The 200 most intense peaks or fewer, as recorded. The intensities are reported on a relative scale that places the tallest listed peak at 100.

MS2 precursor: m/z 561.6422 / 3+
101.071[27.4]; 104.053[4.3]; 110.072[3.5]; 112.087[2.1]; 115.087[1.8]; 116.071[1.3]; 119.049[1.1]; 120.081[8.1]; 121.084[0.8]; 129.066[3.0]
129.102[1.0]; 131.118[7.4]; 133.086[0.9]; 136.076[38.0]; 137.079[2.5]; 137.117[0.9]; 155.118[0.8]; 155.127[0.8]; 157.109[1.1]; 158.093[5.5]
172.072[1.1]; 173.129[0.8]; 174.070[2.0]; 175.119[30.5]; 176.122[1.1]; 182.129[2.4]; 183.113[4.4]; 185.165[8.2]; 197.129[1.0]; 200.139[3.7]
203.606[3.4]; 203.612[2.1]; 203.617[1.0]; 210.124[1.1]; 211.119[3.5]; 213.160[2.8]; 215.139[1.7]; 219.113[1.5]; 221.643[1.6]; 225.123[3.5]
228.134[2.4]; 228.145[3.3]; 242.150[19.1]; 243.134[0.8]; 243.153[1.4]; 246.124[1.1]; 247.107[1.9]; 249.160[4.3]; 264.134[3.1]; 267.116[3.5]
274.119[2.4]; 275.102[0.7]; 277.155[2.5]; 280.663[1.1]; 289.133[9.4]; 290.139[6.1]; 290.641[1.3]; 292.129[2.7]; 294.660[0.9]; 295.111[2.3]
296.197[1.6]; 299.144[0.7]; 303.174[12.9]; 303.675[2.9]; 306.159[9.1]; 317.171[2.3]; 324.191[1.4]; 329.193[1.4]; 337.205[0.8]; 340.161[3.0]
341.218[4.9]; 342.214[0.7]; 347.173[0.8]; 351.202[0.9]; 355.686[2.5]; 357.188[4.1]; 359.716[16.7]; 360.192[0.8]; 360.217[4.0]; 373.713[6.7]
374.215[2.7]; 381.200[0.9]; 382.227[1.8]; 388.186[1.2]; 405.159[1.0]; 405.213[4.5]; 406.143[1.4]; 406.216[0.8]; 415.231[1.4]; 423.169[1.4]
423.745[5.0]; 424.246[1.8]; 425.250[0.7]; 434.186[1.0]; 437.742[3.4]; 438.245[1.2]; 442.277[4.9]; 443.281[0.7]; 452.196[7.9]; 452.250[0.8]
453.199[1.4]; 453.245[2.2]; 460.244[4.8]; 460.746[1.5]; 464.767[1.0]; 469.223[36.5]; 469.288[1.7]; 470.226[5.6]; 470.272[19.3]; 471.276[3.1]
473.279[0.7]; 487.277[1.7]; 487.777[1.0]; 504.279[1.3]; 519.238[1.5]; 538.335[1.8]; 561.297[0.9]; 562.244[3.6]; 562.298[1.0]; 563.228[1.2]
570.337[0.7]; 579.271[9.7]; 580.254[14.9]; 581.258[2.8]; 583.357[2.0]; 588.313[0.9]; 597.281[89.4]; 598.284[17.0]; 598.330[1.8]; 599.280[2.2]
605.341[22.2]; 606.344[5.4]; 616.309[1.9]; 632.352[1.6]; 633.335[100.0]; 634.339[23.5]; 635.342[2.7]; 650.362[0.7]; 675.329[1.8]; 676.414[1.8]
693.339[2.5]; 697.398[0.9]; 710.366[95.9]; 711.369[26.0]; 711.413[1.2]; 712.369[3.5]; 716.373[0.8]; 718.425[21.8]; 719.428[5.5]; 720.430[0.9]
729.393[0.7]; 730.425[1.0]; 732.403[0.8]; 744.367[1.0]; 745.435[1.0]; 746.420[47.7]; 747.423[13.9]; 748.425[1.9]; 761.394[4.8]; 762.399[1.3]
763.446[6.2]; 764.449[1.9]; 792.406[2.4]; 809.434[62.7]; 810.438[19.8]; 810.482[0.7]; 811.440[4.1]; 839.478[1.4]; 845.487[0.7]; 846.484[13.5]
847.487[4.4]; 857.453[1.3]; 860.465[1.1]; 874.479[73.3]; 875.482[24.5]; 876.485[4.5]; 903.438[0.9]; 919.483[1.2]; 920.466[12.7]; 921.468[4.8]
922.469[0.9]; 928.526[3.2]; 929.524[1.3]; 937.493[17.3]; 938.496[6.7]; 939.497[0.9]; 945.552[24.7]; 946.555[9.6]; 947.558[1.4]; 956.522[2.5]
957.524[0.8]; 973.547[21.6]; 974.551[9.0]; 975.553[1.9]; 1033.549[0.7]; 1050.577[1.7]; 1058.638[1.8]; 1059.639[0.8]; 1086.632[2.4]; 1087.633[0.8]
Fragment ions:
m/z 101.071: immonium Q
m/z 104.053: immonium M
m/z 112.087: immonium R-17
m/z 136.076: immonium Y
m/z 137.079: immonium Y M+1
m/z 157.109: y1-18
m/z 158.093: y1-17
m/z 175.119: y1
m/z 176.122: y1 M+1
m/z 185.165: VI-28 internal
m/z 200.139: QV-28 internal
m/z 211.119: b2-17
m/z 213.160: VI internal
m/z 215.139: EL-28 internal
m/z 225.123: EL-18 internal
m/z 228.134: QV internal
m/z 228.145: b2
m/z 242.150: LQ internal
m/z 243.134: EL internal
m/z 243.153: LQ internal M+1
m/z 249.160: LY-28 internal
m/z 264.134: QY-28 internal
m/z 267.116: YM-28 internal
m/z 277.155: LY internal
m/z 289.133: y2-17
m/z 292.129: QY internal
m/z 295.111: YM internal
m/z 299.144: y4^2+
m/z 306.159: y2
m/z 317.171: b5^2+
m/z 329.193: a3
m/z 340.161: b3-17
m/z 341.218: LQV internal
m/z 347.173: y5-17^2+
m/z 355.686: y5^2+
m/z 357.188: b3
m/z 373.713: b6^2+
m/z 374.215: b6^2+ M+1
m/z 405.213: YLQ internal
m/z 406.216: YLQ internal M+1
m/z 423.169: QYM internal
m/z 437.742: b7^2+
m/z 438.245: b7^2+ M+1
m/z 442.277: a4
m/z 443.281: a4 M+1
m/z 452.196: y3-17
m/z 453.199: y3-17 M+1
m/z 453.245: b4-17
m/z 469.223: y3
m/z 470.226: y3 M+1
m/z 470.272: b4
m/z 471.276: b4 M+1
m/z 487.277: b8^2+
m/z 487.777: b8^2+ M+1
m/z 504.279: YLQV internal
m/z 562.298: RELY internal
m/z 579.271: y4-18
m/z 580.254: y4-17
m/z 581.258: y4-17 M+1
m/z 597.281: y4
m/z 598.284: y4 M+1
m/z 605.341: a5
m/z 606.344: a5 M+1
m/z 616.309: b5-17
m/z 633.335: b5
m/z 634.339: b5 M+1
m/z 635.342: b5 M+2
m/z 693.339: y5-17
m/z 710.366: y5
m/z 711.369: y5 M+1
m/z 712.369: y5 M+2
m/z 718.425: a6
m/z 719.428: a6 M+1
m/z 720.430: a6 M+2
m/z 729.393: b6-17
m/z 746.420: b6
m/z 747.423: b6 M+1
m/z 748.425: b6 M+2
m/z 792.406: y6-17
m/z 809.434: y6
m/z 810.438: y6 M+1
m/z 811.440: y6 M+2
m/z 846.484: a7
m/z 847.487: a7 M+1
m/z 857.453: b7-17
m/z 874.479: b7
m/z 875.482: b7 M+1
m/z 876.485: b7 M+2
m/z 920.466: y7-17
m/z 921.468: y7-17 M+1
m/z 922.469: y7-17 M+2
m/z 937.493: y7
m/z 938.496: y7 M+1
m/z 939.497: y7 M+2
m/z 945.552: a8
m/z 946.555: a8 M+1
m/z 947.558: a8 M+2
m/z 956.522: b8-17
m/z 957.524: b8-17 M+1
m/z 973.547: b8
m/z 974.551: b8 M+1
m/z 975.553: b8 M+2
m/z 1033.549: y8-17
m/z 1050.577: y8
m/z 1058.638: a9
m/z 1059.639: a9 M+1
m/z 1086.632: b9
m/z 1087.633: b9 M+1
Hits:
1) ARELYLQVIQYMR - confident
Modifications: none
Elemental formula: C76H123N21O20S
Calculated mass: 1681.8974 Da
Source protein: Serine/threonine-protein kinase RIO1 (RIOK1, Q9BRS2)
Residues: 300-312
Organism: Homo sapiens
Measured neutral mass: 1681.905 Da
Order taken from the database: A1-R2

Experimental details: The sample originates from Homo sapiens. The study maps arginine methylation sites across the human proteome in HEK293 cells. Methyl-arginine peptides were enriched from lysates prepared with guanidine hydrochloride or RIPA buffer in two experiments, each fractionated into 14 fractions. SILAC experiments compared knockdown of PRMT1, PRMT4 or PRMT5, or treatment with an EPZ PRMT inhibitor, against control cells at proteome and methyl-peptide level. The sample: strain: HEK293; material: cells; method: SILAC labelling; fraction: 12. The sample was digested using trypsin. The fragmentation method was HCD.